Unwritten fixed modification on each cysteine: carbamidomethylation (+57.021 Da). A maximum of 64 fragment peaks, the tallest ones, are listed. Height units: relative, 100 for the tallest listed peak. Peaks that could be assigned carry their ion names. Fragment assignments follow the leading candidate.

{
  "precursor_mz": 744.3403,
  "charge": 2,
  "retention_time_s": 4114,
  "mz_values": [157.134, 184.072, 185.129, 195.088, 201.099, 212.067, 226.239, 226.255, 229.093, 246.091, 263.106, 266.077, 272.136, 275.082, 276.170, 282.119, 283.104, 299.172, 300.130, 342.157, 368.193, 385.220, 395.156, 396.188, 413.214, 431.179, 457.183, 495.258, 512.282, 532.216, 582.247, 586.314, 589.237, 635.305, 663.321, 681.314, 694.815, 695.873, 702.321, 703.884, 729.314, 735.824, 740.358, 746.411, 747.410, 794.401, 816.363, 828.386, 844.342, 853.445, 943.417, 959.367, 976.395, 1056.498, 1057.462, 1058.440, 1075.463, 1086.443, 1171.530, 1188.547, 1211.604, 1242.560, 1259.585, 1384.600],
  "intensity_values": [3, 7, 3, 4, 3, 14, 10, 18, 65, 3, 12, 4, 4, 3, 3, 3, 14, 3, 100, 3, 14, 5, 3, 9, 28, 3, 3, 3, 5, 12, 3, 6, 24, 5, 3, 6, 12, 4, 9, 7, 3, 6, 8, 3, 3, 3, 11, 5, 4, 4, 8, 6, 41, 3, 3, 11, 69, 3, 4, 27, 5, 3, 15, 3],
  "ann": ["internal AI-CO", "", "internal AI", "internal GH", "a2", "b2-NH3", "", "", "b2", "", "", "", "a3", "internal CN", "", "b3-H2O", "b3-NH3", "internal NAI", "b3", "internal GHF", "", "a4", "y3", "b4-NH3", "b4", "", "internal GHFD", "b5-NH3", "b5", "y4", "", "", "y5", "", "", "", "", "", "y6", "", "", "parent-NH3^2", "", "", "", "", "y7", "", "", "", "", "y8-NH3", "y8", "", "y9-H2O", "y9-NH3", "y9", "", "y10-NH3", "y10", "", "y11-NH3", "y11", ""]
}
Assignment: NNAIVCNIGHFDN (confidence 0.99)
Monoisotopic mass: 1486.6623 Da
Error: +2.5 ppm
Explained intensity: 75%
Bonds covered: 9 of 12
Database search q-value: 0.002
Precursor neutral mass: 1486.666 Da

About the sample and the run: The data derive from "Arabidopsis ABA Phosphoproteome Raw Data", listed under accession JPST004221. The analysed material came from Arabidopsis thaliana. Experimental condition: strain: Col-0; genotype: wild type; material: root; treatment: abscisic acid (ABA); dose: 50 µM; time: 0 min; extract: phosphopeptide enrichment (HAMMOC). Protein digestion was performed with trypsin. These are HCD spectra acquired on Q Exactive.